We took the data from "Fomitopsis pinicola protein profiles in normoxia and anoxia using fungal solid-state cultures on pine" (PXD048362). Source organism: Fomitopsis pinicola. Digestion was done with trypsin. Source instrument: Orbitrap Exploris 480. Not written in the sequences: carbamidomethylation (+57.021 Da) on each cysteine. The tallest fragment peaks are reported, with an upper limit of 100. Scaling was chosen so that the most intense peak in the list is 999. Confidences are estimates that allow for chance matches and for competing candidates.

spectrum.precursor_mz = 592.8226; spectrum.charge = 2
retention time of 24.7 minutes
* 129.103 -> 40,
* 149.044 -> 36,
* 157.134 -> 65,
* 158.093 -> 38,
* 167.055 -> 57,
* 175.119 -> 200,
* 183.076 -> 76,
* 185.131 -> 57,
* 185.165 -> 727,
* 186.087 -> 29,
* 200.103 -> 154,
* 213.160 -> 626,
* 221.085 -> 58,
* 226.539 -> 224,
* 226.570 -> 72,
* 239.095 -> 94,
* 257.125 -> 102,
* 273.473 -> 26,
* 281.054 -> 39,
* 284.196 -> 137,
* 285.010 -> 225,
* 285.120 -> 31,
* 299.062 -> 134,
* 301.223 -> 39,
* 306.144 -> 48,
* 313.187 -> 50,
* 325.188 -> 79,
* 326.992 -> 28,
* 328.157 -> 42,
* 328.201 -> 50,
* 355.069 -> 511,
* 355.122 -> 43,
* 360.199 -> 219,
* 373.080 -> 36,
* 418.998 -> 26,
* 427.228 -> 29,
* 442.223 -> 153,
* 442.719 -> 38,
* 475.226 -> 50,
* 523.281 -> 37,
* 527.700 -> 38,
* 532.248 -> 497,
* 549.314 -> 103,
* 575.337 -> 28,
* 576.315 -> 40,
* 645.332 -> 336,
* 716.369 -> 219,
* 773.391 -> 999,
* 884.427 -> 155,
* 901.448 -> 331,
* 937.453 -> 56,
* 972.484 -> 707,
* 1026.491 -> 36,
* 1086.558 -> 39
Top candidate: VLAQGAIGDNAR
Probability correct: 0.99
Mods: none
Monoisotopic mass: 1183.6309 Da
Matched intensity: 69%
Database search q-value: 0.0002
From protein: Enoyl reductase (ER) domain-containing protein (FOMPIDRAFT_1156177, S8EMH1)
Protein positions: 87-98
Fragment assignments: {"y8": 773.391, "a2": 185.165, "y10": 972.484, "b2": 213.160, "y5": 532.248, "y6": 645.332, "y9": 901.448, "y7": 716.369, "y3": 360.199, "y1": 175.119, "y9-NH3": 884.427, "int AQ": 200.103, "y9-H2O++": 442.223, "b3": 284.196, "int AQG": 257.125, "y4": 475.226, "int LAQ": 313.187, "y1-NH3": 158.093, "y9-NH3++": 442.719, "int QG": 186.087}